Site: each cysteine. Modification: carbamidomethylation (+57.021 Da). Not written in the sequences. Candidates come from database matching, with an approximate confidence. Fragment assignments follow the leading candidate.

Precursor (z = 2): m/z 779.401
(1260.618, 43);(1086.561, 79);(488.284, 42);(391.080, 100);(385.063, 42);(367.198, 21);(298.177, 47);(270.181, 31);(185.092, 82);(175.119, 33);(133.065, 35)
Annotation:
185.092 → b2
1086.561 → y9
298.177 → b3
1260.618 → y11
488.284 → y4
175.119 → y1
270.181 → a3
367.198 → b4-H2O
Peptide matches:
1) (+42.01)-AALSSPSWLDELAR [fairly confident]
Modified residues: acetylation on the N-terminus
Monoisotopic mass: 1556.7835 Da
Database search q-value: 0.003
Protein match: Metadherin (MTDH, F6ZU62)
Residues: 2-15
Organism: Equus caballus
Neutral mass: 1556.787 Da

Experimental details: organism=Equus caballus. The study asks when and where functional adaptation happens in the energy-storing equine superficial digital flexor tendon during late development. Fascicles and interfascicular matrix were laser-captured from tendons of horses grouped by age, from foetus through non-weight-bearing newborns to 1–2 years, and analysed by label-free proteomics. Sample conditions: material: superficial digital flexor tendon interfascicular matrix; time: foetus (6-9 months gestation). Enzyme: trypsin. The peptides were measured on Q Exactive.